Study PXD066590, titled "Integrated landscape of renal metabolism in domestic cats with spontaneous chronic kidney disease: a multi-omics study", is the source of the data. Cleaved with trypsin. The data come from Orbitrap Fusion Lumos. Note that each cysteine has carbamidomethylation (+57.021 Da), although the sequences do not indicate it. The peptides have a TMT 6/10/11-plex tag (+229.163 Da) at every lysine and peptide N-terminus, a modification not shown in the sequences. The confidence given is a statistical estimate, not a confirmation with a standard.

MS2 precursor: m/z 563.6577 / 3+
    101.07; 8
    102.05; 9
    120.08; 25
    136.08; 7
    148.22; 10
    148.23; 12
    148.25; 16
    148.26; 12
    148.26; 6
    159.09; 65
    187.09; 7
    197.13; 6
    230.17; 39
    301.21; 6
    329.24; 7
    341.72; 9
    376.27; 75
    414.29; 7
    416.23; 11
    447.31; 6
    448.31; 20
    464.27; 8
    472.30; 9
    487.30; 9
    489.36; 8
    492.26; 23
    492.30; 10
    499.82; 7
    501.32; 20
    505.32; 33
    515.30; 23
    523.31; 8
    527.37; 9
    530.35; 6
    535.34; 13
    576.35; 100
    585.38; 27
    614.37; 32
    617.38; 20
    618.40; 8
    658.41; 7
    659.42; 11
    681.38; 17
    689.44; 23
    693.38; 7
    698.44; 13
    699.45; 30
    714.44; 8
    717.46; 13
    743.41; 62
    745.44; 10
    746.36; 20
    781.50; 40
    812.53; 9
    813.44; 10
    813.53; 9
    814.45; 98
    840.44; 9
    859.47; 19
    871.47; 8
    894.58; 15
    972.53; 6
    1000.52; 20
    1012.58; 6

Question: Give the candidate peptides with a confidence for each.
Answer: ADVVEAWIAEK (0.99)

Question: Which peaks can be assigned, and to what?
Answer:
imm E	102.05
imm W	159.09
intact tag	230.17
b1	301.21
y1	376.27
b2	416.23
a3	487.30
y2	505.32
b3	515.30
y3	576.35
b4	614.37
y4	689.44
b5	743.41
b6	814.45
a7	972.53
b7	1000.52

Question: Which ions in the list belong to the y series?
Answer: y1, y2, y3 and y4.

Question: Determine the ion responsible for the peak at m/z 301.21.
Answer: Peak at m/z 301.21, assigned b1: the first residue (A), charge 1+.

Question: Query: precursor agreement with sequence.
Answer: Calculation gives m/z 563.6590, hence an error of -2.2 ppm.

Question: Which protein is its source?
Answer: Spectrin alpha, erythrocytic 1 (SPTA1, A0ABI7X200), residues 1954 to 1964.